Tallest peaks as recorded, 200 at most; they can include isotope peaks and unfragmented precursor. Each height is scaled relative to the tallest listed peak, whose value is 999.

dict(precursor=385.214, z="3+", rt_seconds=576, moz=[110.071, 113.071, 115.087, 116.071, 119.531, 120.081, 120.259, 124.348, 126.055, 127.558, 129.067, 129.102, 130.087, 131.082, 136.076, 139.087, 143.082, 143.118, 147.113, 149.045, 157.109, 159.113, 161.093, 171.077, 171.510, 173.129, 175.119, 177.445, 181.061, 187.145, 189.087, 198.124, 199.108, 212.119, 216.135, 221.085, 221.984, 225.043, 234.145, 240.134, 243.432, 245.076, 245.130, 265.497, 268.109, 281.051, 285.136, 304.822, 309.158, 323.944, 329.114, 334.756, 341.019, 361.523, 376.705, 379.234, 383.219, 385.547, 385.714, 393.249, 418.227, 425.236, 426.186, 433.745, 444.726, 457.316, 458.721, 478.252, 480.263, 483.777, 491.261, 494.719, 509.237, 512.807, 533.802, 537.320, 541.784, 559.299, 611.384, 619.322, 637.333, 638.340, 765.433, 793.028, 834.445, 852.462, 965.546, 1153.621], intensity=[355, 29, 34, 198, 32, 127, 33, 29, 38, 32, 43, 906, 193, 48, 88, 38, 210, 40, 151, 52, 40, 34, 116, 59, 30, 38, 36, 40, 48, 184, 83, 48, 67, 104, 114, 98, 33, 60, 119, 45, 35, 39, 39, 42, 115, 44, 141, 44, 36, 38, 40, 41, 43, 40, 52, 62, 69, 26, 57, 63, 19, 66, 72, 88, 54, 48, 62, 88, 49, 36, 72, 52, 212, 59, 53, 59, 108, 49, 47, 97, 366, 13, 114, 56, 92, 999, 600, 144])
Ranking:
1) STISKKSGMSK (confidence 99%)
Chemical formula: C47H88N14O17S | Calculated monoisotopic mass: 1152.6173 Da | Intensity explained: 51% | Backbone bonds with an ion: 8 of 10 | Source protein: Phosphatidylinositol 4-kinase alpha (PI4KA, P42356) | Protein's organism: Homo sapiens | Precursor neutral mass: 1152.620 Da | Residues whose order the peaks leave open: S7-M9
Matched peaks: y8 852.462, y1-H2O 129.102, y9 965.546, y6 637.333, y5 509.237, y1-NH3 130.087, y1 147.113, precursor 1153.621, y2 234.145, a2 161.093, y2-H2O 216.135, y7 765.433, y6-H2O 619.322, y8-H2O 834.445, b2 189.087, y7++ 383.219, b2-H2O 171.077, y10++ 533.802, int(ISKK) 457.316, y6 isotope 638.340

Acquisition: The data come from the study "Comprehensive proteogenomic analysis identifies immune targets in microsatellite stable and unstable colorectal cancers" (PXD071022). Species: Homo sapiens. Recorded for this sample: material: primary tumor tissue (colon); clinical group: colorectal adenocarcinoma; extract: HLA class I peptides (W6/32 immunoprecipitation). The workflow contained no protease digestion step. Which instrument? Orbitrap Ascend.